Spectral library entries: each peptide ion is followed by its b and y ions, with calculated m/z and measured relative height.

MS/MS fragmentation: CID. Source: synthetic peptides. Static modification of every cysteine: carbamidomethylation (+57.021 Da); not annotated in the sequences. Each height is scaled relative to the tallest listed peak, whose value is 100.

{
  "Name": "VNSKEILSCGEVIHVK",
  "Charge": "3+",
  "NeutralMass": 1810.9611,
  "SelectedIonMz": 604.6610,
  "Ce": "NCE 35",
  "mz_array": [214.119,215.126,246.181,248.666,298.200,301.151,362.721,383.240,391.232,392.732,429.246,436.248,471.247,496.324,514.763,516.263,544.774,558.288,571.305,595.393,609.295,627.847,658.829,671.372,692.369,715.371,724.435,756.416,781.457,783.901,784.456,799.932,833.435,856.954,871.488,941.487,1028.519,1031.519,1217.583],
  "intensity_array": [9.0,3.0,5.0,2.0,3.0,3.0,6.0,8.0,7.0,5.0,2.0,9.0,21.0,20.0,35.0,6.0,6.0,9.0,22.0,100.0,2.0,4.0,5.0,16.0,7.0,6.0,9.0,11.0,38.0,19.0,33.0,51.0,27.0,24.0,16.0,12.0,12.0,2.0,1.0],
  "ann": ["b2","b4^2","y2","y4^2","y5^2","b3","y6^2","y3","y7^2","b7^2","b4","b8^2","y8^2","y4","y9^2","b9^2","b10^2","b5","y10^2","y5","b11^2","y11^2","b12^2","b6","y12^2","b13^2","y6","y13^2","y7","b14^2","b7","y14^2","b15^2","y15^2","b8","y8","y9","b9","b11"]
}

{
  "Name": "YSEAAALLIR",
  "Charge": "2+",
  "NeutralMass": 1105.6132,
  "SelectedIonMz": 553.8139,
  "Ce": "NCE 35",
  "mz_array": [175.119,251.103,288.203,380.145,401.287,428.766,451.182,472.282,514.371,522.219,585.408,593.257,656.445,706.341,727.482,819.425,856.525,932.509,943.557],
  "intensity_array": [8.0,26.0,55.0,11.0,60.0,4.0,33.0,2.0,58.0,30.0,100.0,21.0,89.0,28.0,62.0,35.0,69.0,15.0,14.0],
  "ann": ["y1","b2","y2","b3","y3","y8^2","b4","y9^2","y4","b5","y5","b6","y6","b7","y7","b8","y8","b9","y9"]
}

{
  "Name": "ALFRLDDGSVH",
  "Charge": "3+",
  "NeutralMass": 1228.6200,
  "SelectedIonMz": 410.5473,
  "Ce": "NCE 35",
  "mz_array": [185.128,358.708,449.723,514.226,523.257,579.799],
  "intensity_array": [6.0,1.0,2.0,6.0,100.0,2.0],
  "ann": ["b2","b6^2","y8^2","y5","y9^2","y10^2"]
}

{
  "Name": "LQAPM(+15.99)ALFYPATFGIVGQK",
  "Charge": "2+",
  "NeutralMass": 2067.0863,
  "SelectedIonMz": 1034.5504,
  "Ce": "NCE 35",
  "mz_array": [332.193,431.261,557.275,601.367,628.312,741.396,748.435,849.483,878.461,888.465,913.979,920.520,1017.573,1051.528,1180.636,1219.618,1320.666,1327.704,1440.789,1467.734,1511.826,1637.840,1736.908,1755.914,1826.951],
  "intensity_array": [3.0,3.0,1.0,7.0,4.0,15.0,4.0,6.0,100.0,20.0,47.0,3.0,79.0,14.0,56.0,2.0,2.0,50.0,12.0,4.0,5.0,3.0,3.0,4.0,2.0],
  "ann": ["y3","y4","b5","y6","b6","b7","y7","y8","y16^2","b8","y17^2","y9","y10","b9","y11","b11","b12","y12","y13","b13","y14","b15","b16","y16","y17"]
}

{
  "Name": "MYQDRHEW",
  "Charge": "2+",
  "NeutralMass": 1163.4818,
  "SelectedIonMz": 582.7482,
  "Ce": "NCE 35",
  "mz_array": [205.097,295.111,334.140,371.667,416.182,423.170,435.696,471.199,480.703,517.228,538.197,627.300,694.298,742.327,831.357,870.385,960.399,1033.449],
  "intensity_array": [7.0,7.0,2.0,1.0,19.0,6.0,10.0,13.0,100.0,29.0,18.0,26.0,10.0,16.0,35.0,25.0,12.0,6.0],
  "ann": ["y1","b2","y2","y5^2","b6^2","b3","y6^2","y3","b7^2","y7^2","b4","y4","b5","y5","b6","y6","b7","y7"]
}

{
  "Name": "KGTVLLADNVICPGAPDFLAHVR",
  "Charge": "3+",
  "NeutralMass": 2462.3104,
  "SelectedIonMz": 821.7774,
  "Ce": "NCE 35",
  "mz_array": [241.645,274.187,298.187,371.722,386.240,411.246,429.235,456.761,477.761,482.283,499.324,506.295,513.280,541.791,562.837,590.317,595.367,612.408,642.853,670.332,683.445,691.379,719.890,726.874,742.436,755.408,776.409,798.472,803.935,833.430,857.463,861.448,890.944,912.515,926.462,954.516,983.004,991.524,1011.583,1025.553,1027.043,1039.546,1082.574,1089.080,1095.572,1124.667,1139.604,1145.107,1168.115,1179.627,1284.698,1339.658,1381.751,1438.772,1452.742,1509.809,1721.889],
  "intensity_array": [1.0,2.0,2.0,6.0,6.0,6.0,2.0,3.0,24.0,10.0,7.0,11.0,10.0,3.0,5.0,73.0,6.0,9.0,6.0,61.0,10.0,5.0,6.0,9.0,15.0,18.0,5.0,8.0,28.0,4.0,6.0,4.0,4.0,10.0,11.0,100.0,13.0,4.0,36.0,11.0,5.0,8.0,13.0,4.0,9.0,54.0,3.0,6.0,17.0,89.0,46.0,22.0,2.0,1.0,3.0,8.0,1.0],
  "ann": ["y4^2","y2","y5^2","y6^2","b4","y3","y7^2","b9^2","y8^2","y4","b5","b10^2","y9^2","y10^2","b11^2","y11^2","y5","b6","b12^2","y12^2","b7","b13^2","b14^2","y13^2","y6","b15^2","y14^2","b8","b16^2","y15^2","y7","b17^2","y16^2","b9","y17^2","y8","y18^2","b19^2","b10","y9","b20^2","y19^2","y10","y20^2","b21^2","b11","y21^2","b22^2","y22^2","y11","b12","y12","b13","b14","y13","b15","b17"]
}

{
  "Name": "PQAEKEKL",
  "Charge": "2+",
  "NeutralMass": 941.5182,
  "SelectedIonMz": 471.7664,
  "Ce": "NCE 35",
  "mz_array": [226.119,260.197,297.156,389.239,406.219,423.240,426.198,517.334,554.293,646.377,683.336,717.414,811.431,845.473],
  "intensity_array": [25.0,6.0,6.0,9.0,100.0,7.0,8.0,7.0,4.0,6.0,5.0,49.0,3.0,6.0],
  "ann": ["b2","y2","b3","y3","b7^2","y7^2","b4","y4","b5","y5","b6","y6","b7","y7"]
}

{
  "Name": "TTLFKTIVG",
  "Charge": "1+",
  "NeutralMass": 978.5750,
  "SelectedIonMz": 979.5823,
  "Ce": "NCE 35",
  "mz_array": [463.255,517.334,591.350,664.403,692.398,777.487,805.482,904.550],
  "intensity_array": [6.0,2.0,8.0,3.0,14.0,5.0,65.0,100.0],
  "ann": ["b4","y5","b5","y6","b6","y7","b7","b8"]
}

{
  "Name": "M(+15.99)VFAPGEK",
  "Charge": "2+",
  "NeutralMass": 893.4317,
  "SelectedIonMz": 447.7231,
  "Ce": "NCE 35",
  "mz_array": [247.111,394.180,430.230,465.217,501.267,648.335,747.404,748.333],
  "intensity_array": [24.0,15.0,24.0,5.0,23.0,100.0,4.0,2.0],
  "ann": ["b2","b3","y4","b4","y5","y6","y7","b7"]
}